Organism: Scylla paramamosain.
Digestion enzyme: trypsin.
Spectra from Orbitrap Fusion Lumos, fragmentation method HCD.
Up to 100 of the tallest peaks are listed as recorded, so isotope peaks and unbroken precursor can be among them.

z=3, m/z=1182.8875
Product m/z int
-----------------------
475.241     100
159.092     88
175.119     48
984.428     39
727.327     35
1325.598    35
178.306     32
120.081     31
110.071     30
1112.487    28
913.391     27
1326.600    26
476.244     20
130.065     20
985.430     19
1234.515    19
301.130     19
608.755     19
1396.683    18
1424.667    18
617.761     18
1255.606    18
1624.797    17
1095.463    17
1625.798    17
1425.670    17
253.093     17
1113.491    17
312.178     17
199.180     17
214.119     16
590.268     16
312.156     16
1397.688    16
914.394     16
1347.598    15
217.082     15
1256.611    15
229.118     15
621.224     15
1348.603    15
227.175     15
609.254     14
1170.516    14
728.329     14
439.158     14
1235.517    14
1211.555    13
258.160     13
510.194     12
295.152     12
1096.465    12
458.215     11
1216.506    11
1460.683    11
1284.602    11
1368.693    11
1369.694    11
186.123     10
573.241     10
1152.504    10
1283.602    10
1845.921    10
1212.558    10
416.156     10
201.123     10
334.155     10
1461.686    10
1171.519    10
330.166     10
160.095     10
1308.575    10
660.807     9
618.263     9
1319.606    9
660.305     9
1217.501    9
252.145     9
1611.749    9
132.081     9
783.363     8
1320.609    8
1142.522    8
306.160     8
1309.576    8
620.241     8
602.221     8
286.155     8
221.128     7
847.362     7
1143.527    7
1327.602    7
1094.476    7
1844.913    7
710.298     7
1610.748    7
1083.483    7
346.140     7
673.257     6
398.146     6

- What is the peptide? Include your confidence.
  #1 LDM[Oxidation]EEGRWNSILLDTFWVNVQAGEHDYHR - 0.99

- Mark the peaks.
  imm H 110.071
imm F 120.081
imm W 159.092
imm W isotope 160.095
y1 175.119
int(VN-CO) 186.123
int(IL-CO) 199.180
a2 201.123
int(VN) 214.119
int(DT) 217.082
int(IL) 227.175
b2 229.118
int(HD) 253.093
int(WV-CO) 258.160
int(WV) 286.155
y2-NH3 295.152
int(WN) 301.130
int(FW-CO) 306.160
b3-CH4SO 312.156
y2 312.178
int(LDT) 330.166
int(FW) 334.155
int(HDY) 416.156
int(GEHD) 439.158
y3-NH3 458.215
y3 475.241
y3 isotope 476.244
y4-NH3 573.241
y4 590.268
b10-H2O(2+) 608.755
b10-H2O(2+) isotope 609.254
b10(2+) 617.761
b10(2+) isotope 618.263
y5-NH3 710.298
y5 727.327
y5 isotope 728.329
b7-CH4SO 783.363
b7 847.362
y7 913.391
y7 isotope 914.394
y8 984.428
y8 isotope 985.430
b9-CH4SO 1083.483
y9-H2O 1094.476
y9-NH3 1095.463
y9-NH3 isotope 1096.465
y9 1112.487
y9 isotope 1113.491
b10-CH4SO 1170.516
b10-CH4SO isotope 1171.519
y10 1211.555
y10 isotope 1212.558
b10-H2O 1216.506
b10-H2O isotope 1217.501
b10 1234.515
b10 isotope 1235.517
b11-CH4SO 1283.602
b11-CH4SO isotope 1284.602
y11-NH3 1308.575
y11-NH3 isotope 1309.576
a11 1319.606
a11 isotope 1320.609
y11 1325.598
y11 isotope 1326.600
y11 2nd isotope 1327.602
b11 1347.598
b11 isotope 1348.603
b12-CH4SO 1396.683
b12-CH4SO isotope 1397.688
y12 1424.667
y12 isotope 1425.670
b12 1460.683
b12 isotope 1461.686
y13 1610.748
y13 isotope 1611.749
b14-CH4SO 1624.797
b14-CH4SO isotope 1625.798